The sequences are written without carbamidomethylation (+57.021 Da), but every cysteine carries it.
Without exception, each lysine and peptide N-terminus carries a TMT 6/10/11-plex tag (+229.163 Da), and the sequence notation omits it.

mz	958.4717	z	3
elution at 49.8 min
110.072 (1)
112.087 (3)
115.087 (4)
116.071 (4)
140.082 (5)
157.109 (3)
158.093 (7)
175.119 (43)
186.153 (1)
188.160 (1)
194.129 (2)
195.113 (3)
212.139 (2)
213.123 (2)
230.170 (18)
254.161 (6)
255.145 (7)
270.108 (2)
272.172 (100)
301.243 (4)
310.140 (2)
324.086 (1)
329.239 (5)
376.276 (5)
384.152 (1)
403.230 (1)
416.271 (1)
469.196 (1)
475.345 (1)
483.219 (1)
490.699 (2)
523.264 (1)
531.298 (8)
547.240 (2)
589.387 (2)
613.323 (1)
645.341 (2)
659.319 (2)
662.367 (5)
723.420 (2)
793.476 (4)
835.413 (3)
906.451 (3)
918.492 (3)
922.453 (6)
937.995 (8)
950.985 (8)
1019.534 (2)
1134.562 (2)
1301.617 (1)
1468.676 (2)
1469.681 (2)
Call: VSDNW[Trp->Kynurenin]AIDSSAVSDWNVGRPPDPR (40%)
Peak assignments:
imm. R-NH3 112.087
y1-H2O 157.109
y1-NH3 158.093
y1 175.119
int(PP) 195.113
intact tag 230.170
y2-H2O 254.161
y2-NH3 255.145
y2 272.172
a1 301.243
int(PPD) 310.140
b1 329.239
b2 416.271
b3 531.298
b4 645.341
b5 835.413
b6 906.451
b7 1019.534
b8 1134.562
b22 2+ 1301.617

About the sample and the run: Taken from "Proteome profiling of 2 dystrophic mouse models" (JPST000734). Sample origin: Mus musculus. The sample: strain: C57BL/6 background; material: tibialis anterior muscle; health: mixed: healthy and Duchenne muscular dystrophy models; time: 80 weeks of age; multiplexed genotypes: wild type, mdx, mdx52 (3 mice each); fraction: IEF fraction 17. Cleavage enzyme: trypsin. Instrument: Q Exactive, HCD.